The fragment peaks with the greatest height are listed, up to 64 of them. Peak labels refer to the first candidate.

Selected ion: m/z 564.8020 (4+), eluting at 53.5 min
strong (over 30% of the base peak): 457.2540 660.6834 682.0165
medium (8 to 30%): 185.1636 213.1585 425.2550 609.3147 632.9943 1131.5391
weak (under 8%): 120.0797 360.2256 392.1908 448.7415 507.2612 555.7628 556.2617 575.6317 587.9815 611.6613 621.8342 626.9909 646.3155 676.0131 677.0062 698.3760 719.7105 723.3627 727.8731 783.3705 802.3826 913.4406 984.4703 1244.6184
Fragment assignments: 457.25: y8++ | 621.83: y11++ +TLD | 727.87: y13++ +PD | 575.63: y15+++ +NR | 609.31: y16+++ +T | 632.99: y17+++ +A | 682.02: y18+++ +F | 719.71: y19+++ +I | 213.16: b2 +VI | 360.23: b3 +F | 425.26: y8-CH4SO++ | 448.74: y8-NH3++ | 185.16: a2 | 120.08: imm. F
Proposed peptide: VIFATNRPDTLDPALM[Oxidation]RPGR
Assignment confidence: probable, 90%
Could also be: n/a
Modifications: oxidation on M16
Calculated mass: 2255.1845 Da
Bond coverage: 8 of 19
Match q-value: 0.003
Neutral mass: 2255.179 Da
Order taken from the database: N6-R7, P8-D9, T10-D12, P13-R20

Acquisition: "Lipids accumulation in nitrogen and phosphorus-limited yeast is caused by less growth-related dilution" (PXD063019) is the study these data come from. Species listed for the study: Yarrowia lipolytica and Rhodotorula toruloides. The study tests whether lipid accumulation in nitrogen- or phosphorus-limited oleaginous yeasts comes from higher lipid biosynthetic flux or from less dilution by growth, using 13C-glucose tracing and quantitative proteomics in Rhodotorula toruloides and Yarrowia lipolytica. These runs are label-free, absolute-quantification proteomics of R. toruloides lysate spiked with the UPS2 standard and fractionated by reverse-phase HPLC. The sample: strain: IFO0880; material: cells; method: label-free data-dependent acquisition, Orbitrap Fusion Lumos. Enzyme used for proteolysis: trypsin. Fragmented by HCD.